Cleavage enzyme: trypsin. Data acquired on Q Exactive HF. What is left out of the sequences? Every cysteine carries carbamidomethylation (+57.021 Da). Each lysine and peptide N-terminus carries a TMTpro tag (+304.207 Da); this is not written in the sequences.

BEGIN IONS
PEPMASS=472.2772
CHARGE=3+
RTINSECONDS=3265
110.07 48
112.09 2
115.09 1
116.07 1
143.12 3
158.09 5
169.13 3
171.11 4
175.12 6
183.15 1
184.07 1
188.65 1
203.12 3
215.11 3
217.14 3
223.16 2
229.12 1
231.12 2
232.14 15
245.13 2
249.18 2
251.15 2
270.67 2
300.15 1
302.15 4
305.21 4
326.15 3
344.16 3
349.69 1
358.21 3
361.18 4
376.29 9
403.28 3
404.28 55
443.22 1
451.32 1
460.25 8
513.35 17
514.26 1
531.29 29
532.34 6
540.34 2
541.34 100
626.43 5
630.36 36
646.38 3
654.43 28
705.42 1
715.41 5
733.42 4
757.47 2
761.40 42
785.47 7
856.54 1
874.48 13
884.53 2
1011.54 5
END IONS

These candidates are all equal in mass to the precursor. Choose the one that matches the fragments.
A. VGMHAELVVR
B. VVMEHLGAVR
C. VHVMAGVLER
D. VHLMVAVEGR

Chosen: D (VHLMVAVEGR). b and y ions that find a matching peak: 3 for A, 3 for B, 5 for C and 14 for D.

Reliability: secure
Annotation: y1 175.12, y2 232.14, y3 361.18, y4 460.25, y5 531.29, y6 630.36, y7 761.40, y8 874.48, y9 1011.54, b1 404.28, b2 541.34, b3 654.43, b4 785.47, b5 884.53, y1-NH3 158.09, y2-NH3 215.11, y3-NH3 344.16, y4-NH3 443.22, y5-NH3 514.26, a1 376.29, a2 513.35, a3 626.43, a4 757.47, a5 856.54, int VA-CO 143.12, int VA 171.11, int MV-CO 203.12, int LM-CO 217.14, int HL-CO 223.16, int VE 229.12, int MV 231.12, int LM 245.13, int HL 251.15, int AVE 300.15, int MVA 302.15, H immonium 110.07, R-NH3 immonium 112.09, cleaved tag 305.21